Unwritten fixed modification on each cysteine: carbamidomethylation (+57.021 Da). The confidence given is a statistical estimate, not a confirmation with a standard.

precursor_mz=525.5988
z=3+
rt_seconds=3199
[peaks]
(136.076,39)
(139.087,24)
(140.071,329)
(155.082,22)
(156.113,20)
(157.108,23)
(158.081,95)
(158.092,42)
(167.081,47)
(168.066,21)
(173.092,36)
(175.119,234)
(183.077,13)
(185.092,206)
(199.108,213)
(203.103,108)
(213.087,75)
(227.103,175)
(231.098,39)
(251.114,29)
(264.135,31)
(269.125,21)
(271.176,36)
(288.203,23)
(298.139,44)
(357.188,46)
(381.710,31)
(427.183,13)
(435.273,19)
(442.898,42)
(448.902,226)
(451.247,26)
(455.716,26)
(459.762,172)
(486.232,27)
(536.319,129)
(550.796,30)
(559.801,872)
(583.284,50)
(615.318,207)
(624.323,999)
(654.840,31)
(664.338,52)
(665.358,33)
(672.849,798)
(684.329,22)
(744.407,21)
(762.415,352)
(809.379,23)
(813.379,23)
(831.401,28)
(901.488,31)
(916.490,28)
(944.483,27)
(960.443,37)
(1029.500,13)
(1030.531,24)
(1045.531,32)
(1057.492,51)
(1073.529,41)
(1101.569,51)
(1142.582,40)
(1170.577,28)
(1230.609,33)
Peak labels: 175.12 = y(1)+, 288.20 = y(2)+, 435.27 = y(3)+, 536.32 = y(4)+, 665.36 = y(5)+, 762.42 = y(6)+, 381.71 = y(6)++, 459.76 = y(7)++, 559.80 = y(9)++, 624.32 = y(10)++, 672.85 = y(11)++, 448.90 = y(11)+++, 231.10 = b(2)+, 813.38 = b(7)+, 455.72 = b(8)++, 157.11 = y(1)-H2O+, 158.09 = y(1)-NH3+, 271.18 = y(2)-NH3+, 744.41 = y(6)-H2O+, 901.49 = y(7)-NH3+, 451.25 = y(7)-NH3++, 1030.53 = y(8)-NH3+, 1101.57 = y(9)-NH3+, 550.80 = y(9)-H2O++, 1230.61 = y(10)-NH3+, 615.32 = y(10)-H2O++, 664.34 = y(11)-NH3++, 213.09 = b(2)-H2O+, 203.10 = a(2)+, 199.11 = int. TP, 227.10 = int. PE, 298.14 = int. PEA, 357.19 = int. AER, 427.18 = int. PEAE, 486.23 = int. EAER, 583.28 = int. PEAER
Peptide candidates:
  ETPEAERPETFLR (0.99)
PTMs: none; Formula: C68H107N19O24; Calculated monoisotopic mass: 1573.7736 Da; Share of listed intensity explained: 79%; Bonds covered: 10 of 12; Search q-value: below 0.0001; Measured neutral mass: 1573.775 Da; Order not shown by the fragments: E1-T2, A5-E6

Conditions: Material from Cajanus cajan was analysed. The sample: material: leaf. Proteins were proteolysed with trypsin. Run on Q Exactive HF.